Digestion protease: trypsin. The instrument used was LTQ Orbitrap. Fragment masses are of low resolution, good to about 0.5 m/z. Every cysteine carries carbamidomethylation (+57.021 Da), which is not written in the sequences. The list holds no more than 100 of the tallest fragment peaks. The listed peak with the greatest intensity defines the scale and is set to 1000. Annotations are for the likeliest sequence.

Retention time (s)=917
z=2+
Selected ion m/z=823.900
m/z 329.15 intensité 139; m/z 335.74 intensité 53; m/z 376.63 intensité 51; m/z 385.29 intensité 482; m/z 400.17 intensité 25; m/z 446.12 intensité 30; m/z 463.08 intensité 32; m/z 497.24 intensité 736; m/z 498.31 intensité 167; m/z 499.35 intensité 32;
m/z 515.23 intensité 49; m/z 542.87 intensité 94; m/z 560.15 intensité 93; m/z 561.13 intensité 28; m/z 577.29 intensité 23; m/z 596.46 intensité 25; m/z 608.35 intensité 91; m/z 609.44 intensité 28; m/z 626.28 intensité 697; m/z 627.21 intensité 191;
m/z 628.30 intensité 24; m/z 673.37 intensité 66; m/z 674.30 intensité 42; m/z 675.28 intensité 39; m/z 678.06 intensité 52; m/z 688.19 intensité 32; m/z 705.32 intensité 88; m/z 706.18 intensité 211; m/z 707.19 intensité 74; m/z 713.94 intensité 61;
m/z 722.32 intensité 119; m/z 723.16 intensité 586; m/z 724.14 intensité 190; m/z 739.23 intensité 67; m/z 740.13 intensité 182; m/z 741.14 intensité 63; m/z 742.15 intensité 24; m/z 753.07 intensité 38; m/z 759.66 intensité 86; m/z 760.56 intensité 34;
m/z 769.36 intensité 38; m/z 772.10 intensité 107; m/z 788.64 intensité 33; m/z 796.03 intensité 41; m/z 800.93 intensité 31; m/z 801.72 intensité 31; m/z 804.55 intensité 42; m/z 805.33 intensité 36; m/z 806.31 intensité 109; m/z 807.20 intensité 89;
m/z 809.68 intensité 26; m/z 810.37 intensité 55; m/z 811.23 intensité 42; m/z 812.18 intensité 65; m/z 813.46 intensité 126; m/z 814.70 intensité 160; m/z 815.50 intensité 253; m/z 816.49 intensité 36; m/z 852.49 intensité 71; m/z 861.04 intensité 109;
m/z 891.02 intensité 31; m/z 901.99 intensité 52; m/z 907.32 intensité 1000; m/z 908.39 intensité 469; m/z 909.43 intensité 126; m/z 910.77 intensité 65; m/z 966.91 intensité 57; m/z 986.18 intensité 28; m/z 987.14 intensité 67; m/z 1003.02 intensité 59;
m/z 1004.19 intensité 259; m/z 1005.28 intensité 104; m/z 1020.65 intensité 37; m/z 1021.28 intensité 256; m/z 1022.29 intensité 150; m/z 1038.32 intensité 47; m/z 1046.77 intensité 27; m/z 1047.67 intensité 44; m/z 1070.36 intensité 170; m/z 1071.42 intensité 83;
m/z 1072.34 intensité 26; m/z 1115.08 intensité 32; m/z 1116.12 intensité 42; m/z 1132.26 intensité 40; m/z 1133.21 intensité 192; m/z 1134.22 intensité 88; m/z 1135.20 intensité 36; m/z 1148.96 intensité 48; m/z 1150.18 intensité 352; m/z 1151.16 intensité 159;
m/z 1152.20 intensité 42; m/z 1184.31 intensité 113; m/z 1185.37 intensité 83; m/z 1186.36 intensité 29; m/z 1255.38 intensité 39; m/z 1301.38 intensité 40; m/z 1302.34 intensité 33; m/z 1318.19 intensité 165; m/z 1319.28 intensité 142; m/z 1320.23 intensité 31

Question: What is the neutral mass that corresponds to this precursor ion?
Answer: With 1.00728 as the proton mass, (m/z − 1.00728) × 2 = 1645.785 Da.

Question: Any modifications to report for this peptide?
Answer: No, nothing to report.

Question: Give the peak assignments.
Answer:
329.15 y3
400.17 y4
497.24 y5
626.28 y6
739.23 y7
810.37 y8
907.32 y9
1070.36 y10
1184.31 y11
1255.38 y12
463.08 b5
740.13 b7
1021.28 b10
1150.18 b11
446.12 b5-NH3
560.15 b6-NH3
723.16 b7-NH3
1004.19 b10-NH3
1132.26 b11-H2O
1133.21 b11-NH3
1301.38 b13-NH3
722.32 y7-NH3 or b7-H2O
814.70 parent-H2O^2+
498.31 y5 isotope
561.13 b6-NH3 isotope
627.21 y6 isotope
724.14 b7-NH3 isotope
741.14 b7 isotope
908.39 y9 isotope
1005.28 b10-NH3 isotope
1022.29 b10 isotope
1071.42 y10 isotope
1134.22 b11-NH3 isotope
1151.16 b11 isotope
1185.37 y11 isotope
1302.34 b13-NH3 isotope

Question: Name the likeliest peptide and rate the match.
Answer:
- GYGNANYPAIEPAPGR (prob. 99%)